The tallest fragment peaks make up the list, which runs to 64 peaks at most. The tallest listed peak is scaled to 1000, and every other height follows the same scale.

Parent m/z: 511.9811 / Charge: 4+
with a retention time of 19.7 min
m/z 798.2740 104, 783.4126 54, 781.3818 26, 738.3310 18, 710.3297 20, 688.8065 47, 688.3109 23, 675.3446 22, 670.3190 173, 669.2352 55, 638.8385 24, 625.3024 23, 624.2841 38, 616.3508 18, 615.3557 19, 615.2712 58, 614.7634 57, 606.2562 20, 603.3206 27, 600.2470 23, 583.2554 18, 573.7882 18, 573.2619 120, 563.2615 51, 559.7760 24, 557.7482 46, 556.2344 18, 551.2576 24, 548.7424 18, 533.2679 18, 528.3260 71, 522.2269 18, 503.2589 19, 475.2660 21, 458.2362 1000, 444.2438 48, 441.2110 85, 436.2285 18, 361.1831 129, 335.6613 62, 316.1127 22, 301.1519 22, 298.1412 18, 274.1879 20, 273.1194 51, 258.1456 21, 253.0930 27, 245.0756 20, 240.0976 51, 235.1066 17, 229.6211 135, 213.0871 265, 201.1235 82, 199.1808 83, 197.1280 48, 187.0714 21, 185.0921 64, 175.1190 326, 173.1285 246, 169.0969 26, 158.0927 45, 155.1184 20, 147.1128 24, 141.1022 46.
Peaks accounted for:
- int PA-CO, 141.1022
- y1-NH3, 158.0927
- int PA, 169.0969
- a2, 173.1285
- y1, 175.1190
- int PD-CO, 185.0921
- int AD, 187.0714
- b2, 201.1235
- int PD, 213.0871
- y4++, 229.6211
- int DE, 245.0756
- int DH, 253.0930
- y2-NH3, 273.1194
- b3-H2O, 298.1412
- int DEA, 316.1127
- y6++, 335.6613
- y3, 361.1831
- y4-NH3, 441.2110
- y4, 458.2362
- b9++, 522.2269
- b10-H2O++, 548.7424
- y5-NH3, 556.2344
- b10++, 557.7482
- y5, 573.2619
- b5, 600.2470
- b11-NH3++, 606.2562
- b11++, 614.7634
- y6, 670.3190
- b6-H2O, 710.3297
Peptide call: TVDHM(+15.99)KDEAANFPDPADR, probability 0.99
Monoisotopic mass: 2043.8956 Da | Mass error: -0.2 ppm | Matched intensity: 73% | Bonds covered: 10 of 17 | Precursor neutral mass: 2043.895 Da

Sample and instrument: Proteins were digested with trypsin. Instrument of acquisition: Q Exactive.